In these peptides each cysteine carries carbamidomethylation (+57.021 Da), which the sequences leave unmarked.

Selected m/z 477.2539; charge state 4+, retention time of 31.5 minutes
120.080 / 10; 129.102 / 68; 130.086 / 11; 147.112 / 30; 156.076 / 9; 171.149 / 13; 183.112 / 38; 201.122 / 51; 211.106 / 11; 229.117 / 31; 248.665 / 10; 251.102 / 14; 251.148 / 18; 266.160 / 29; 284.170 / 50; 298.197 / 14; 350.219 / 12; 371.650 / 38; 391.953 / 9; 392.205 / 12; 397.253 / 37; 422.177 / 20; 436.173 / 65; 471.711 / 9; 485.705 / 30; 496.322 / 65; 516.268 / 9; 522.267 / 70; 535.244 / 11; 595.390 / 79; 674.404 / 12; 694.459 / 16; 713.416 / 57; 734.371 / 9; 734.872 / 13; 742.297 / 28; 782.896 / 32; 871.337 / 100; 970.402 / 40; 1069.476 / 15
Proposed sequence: EVIPDREEDEVVVIHK
ID confidence: near certain, 99%
PTMs: none | Bond coverage: 9 of 15 | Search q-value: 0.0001 | Neutral mass: 1904.986 Da
Fragment assignments: 129.102 = y1-H2O | 130.086 = y1-NH3 | 147.112 = y1 | 201.122 = a2 | 211.106 = b2-H2O | 229.117 = b2 | 248.665 = y4++ | 251.148 = int(IH) | 266.160 = y2-H2O | 284.170 = y2 | 298.197 = y5++ | 350.219 = int(VIH) | 391.953 = y13++++ | 392.205 = y13++++ isotope | 397.253 = y3 | 496.322 = y4 | 522.267 = y13+++ | 595.390 = y5 | 694.459 = y6 | 734.371 = y12++ | 734.872 = y12++ isotope | 742.297 = int(PDREED) | 782.896 = y13++

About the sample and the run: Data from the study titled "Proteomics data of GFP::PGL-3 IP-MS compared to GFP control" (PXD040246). Origin (species): Caenorhabditis elegans. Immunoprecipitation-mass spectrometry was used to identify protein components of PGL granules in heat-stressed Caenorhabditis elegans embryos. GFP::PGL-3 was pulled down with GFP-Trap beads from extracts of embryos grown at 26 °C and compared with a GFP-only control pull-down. Recorded for this sample: material: embryos; treatment: heat stress (26 °C); extract: GFP-Trap immunoprecipitation. The enzyme used for digestion was trypsin. Instrument: Orbitrap Exploris 480, HCD.